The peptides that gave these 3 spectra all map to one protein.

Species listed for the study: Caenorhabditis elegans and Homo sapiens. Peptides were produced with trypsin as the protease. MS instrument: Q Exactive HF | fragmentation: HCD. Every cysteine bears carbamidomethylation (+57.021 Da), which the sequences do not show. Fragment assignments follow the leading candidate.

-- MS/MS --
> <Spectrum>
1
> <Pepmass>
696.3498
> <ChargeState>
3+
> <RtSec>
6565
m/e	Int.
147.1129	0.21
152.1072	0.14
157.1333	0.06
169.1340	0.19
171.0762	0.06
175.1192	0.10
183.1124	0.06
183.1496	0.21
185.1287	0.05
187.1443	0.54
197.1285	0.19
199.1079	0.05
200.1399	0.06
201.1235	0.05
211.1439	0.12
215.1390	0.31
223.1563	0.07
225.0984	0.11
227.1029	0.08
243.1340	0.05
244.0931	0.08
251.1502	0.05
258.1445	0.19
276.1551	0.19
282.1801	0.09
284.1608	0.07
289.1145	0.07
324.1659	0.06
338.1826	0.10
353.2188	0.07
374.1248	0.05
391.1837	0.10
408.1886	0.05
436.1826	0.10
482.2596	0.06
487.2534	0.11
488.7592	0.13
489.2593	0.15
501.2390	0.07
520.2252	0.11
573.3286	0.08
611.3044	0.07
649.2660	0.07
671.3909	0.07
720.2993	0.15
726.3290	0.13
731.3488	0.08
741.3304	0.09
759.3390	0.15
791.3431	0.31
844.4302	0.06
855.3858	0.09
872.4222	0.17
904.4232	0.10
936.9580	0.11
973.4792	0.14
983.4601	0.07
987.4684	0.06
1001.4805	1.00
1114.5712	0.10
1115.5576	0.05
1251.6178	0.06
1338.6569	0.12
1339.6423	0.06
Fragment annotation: {"y1": 147.1129, "y2": 276.1551, "y3": 391.1837, "y4": 520.2252, "y5": 649.2660, "y6": 720.2993, "y7": 791.3431, "y8": 904.4232, "y9": 1001.4805, "y9++": 501.2390, "y10": 1114.5712, "y11": 1251.6178, "y12": 1338.6569, "y17++": 936.9580, "y18++": 987.4684, "b2": 215.1390, "b9": 973.4792, "y2-H2O": 258.1445, "y9-H2O": 983.4601, "b2-H2O": 197.1285, "b3-H2O": 284.1608, "a2": 187.1443, "internal IA-CO": 157.1333, "internal IP-CO": 183.1496, "internal IA": 185.1287, "internal IP": 211.1439, "internal HI-CO": 223.1563, "internal SH": 225.0984, "internal HI": 251.1502, "internal PIA": 282.1801, "internal SSN": 289.1145, "internal VSH": 324.1659, "internal SHI": 338.1826, "internal PIAA": 353.2188, "internal SSNF": 436.1826, "internal PIAAE": 482.2596, "internal PIAAEE": 611.3044}
Proposed sequence: LTSSNFVSHIPIAAEEDEK (99%)

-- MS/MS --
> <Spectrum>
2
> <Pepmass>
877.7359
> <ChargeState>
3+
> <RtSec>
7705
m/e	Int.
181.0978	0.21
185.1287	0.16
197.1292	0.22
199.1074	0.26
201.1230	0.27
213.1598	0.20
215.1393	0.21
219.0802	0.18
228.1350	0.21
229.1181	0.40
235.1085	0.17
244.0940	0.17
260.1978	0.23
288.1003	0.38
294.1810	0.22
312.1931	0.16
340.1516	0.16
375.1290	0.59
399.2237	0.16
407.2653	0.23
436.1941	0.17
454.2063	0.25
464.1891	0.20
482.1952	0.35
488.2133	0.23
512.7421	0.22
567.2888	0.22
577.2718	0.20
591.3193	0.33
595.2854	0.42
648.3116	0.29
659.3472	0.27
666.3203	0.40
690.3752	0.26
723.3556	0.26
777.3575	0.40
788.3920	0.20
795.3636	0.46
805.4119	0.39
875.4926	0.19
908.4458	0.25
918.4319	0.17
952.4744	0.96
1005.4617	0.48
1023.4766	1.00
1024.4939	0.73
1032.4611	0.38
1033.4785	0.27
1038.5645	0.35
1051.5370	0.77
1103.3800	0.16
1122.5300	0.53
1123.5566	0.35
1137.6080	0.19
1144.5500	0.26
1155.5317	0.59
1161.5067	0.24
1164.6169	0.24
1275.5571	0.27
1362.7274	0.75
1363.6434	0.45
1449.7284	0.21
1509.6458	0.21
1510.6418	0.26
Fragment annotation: {"y2": 260.1978, "y3": 407.2653, "y5": 659.3472, "y6": 788.3920, "y8": 1032.4611, "y9": 1161.5067, "y10": 1275.5571, "y12": 1509.6458, "b4": 482.1952, "b5": 595.2854, "b6": 666.3203, "b7": 795.3636, "b8": 908.4458, "b9": 1023.4766, "b10": 1122.5300, "b4-H2O": 464.1891, "b5-H2O": 577.2718, "b6-H2O": 648.3116, "b7-H2O": 777.3575, "b9-H2O": 1005.4617, "a4": 454.2063, "a5": 567.2888, "y12 iso1": 1510.6418}
Proposed sequence: ESQHLAELDVFSNEDEEHDFLK (99%)

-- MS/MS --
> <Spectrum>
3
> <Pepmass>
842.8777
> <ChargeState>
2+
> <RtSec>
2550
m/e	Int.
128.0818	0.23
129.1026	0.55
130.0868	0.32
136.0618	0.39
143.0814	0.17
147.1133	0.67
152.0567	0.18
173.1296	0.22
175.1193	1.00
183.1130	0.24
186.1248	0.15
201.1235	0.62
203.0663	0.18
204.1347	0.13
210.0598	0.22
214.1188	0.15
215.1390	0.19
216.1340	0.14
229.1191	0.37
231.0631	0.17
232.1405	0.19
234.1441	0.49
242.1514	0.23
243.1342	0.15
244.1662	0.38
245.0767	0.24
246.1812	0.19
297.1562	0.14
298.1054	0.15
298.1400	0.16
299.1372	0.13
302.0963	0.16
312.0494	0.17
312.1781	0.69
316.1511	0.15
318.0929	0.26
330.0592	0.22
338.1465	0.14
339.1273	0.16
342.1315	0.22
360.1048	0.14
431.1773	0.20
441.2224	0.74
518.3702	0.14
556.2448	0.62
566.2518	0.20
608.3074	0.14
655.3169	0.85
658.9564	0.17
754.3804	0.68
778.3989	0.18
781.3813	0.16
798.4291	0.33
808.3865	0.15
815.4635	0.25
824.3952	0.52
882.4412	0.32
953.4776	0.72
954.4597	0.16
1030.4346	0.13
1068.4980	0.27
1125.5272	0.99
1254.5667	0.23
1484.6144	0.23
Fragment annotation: {"y1": 175.1193, "y2": 312.1781, "y3": 441.2224, "y4": 556.2448, "y5": 655.3169, "y6": 754.3804, "y7": 882.4412, "y8": 953.4776, "y9": 1068.4980, "y10": 1125.5272, "y11": 1254.5667, "y13": 1484.6144, "b2": 201.1235, "b3": 316.1511, "b4": 431.1773, "b10": 1030.4346, "b2-H2O": 183.1130, "b3-H2O": 298.1400, "a2": 173.1296, "internal SD": 203.0663, "internal DD": 231.0631, "internal DE": 245.0767, "internal DEG": 302.0963, "internal SDD": 318.0929, "internal DDE": 360.1048}
Proposed sequence: LSDDEGDAQVVDEHR (99%)

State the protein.
DRIM domain-containing protein (utp-20, Q19545, Caenorhabditis elegans).